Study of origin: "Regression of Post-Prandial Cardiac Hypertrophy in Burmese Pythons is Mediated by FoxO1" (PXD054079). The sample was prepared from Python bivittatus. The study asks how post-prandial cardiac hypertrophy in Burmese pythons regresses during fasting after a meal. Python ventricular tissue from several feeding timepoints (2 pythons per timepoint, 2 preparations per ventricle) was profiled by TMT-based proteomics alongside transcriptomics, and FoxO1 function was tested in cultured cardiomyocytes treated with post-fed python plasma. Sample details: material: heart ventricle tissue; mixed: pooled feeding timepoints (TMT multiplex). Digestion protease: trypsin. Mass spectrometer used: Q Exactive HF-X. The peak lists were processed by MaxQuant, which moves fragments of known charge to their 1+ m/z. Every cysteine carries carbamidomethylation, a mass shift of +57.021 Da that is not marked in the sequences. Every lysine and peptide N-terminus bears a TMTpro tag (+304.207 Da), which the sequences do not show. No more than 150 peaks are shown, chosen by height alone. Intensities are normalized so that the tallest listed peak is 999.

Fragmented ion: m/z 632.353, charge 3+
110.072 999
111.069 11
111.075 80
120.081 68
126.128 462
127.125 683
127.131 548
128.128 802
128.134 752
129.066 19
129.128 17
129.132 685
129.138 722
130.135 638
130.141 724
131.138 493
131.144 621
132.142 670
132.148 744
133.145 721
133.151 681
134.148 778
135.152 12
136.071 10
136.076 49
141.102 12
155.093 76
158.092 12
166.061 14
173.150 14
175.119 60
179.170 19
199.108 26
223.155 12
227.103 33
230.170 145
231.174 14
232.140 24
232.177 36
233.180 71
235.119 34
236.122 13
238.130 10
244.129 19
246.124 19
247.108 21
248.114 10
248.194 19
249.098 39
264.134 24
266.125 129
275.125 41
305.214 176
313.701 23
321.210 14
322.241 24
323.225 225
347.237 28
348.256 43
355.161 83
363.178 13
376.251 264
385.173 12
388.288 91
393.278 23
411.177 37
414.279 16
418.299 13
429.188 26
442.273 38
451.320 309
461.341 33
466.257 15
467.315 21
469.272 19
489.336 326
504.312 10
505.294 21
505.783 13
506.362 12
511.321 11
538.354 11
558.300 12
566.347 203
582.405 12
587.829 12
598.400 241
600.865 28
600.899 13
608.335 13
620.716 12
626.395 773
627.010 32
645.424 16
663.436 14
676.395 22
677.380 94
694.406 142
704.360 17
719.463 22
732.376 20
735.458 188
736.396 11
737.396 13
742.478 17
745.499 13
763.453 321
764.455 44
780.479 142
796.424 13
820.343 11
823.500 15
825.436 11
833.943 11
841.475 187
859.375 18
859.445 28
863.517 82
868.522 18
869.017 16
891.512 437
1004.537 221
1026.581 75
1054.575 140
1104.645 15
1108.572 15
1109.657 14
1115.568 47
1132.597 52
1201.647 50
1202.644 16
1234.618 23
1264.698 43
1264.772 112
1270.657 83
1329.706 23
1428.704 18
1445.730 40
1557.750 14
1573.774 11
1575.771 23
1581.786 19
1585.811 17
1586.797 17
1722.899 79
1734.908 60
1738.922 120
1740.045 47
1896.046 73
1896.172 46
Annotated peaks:
110.072: Imm-H
128.128: reporter ion
134.148: reporter ion
626.395: b3
128.134: reporter ion
132.148: reporter ion
130.141: reporter ion
129.138: reporter ion
133.145: reporter ion
129.132: reporter ion
127.125: reporter ion
133.151: reporter ion
132.142: reporter ion
130.135: reporter ion
131.144: reporter ion
127.131: reporter ion
131.138: reporter ion
126.128: reporter ion
891.512: b5
489.336: b2
763.453: b4
451.320: y1
376.251: b1
598.400: a3
1004.537: y5
566.347: y2
735.458: a4
841.475: y4
305.214: intact tag
694.406: y3
1054.575: b6
266.125: int. HQ
677.380: y3-17
863.517: a5
111.075: Imm-H iso1
1026.581: a6
120.081: Imm-F
1132.597: y6
1201.647: b7
136.076: Imm-Y
1115.568: y6-17
764.455: b4 iso1
348.256: a1
275.125: int. HH
461.341: a2
429.188: int. HQY
1329.706: b8
313.701: b3(2+)
676.395: y3-18
129.128: reporter ion
1202.644: b7 iso1
135.152: reporter ion
238.130: int. HQ-28
Best hit: ALHHQYFQDK (prob. 0.99)
Chemical formula: C75[13C]14H133N19[15N]4O22 | Explained intensity: 85% | Cleavages seen: 9 of 9 | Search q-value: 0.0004 | Taxon: Python bivittatus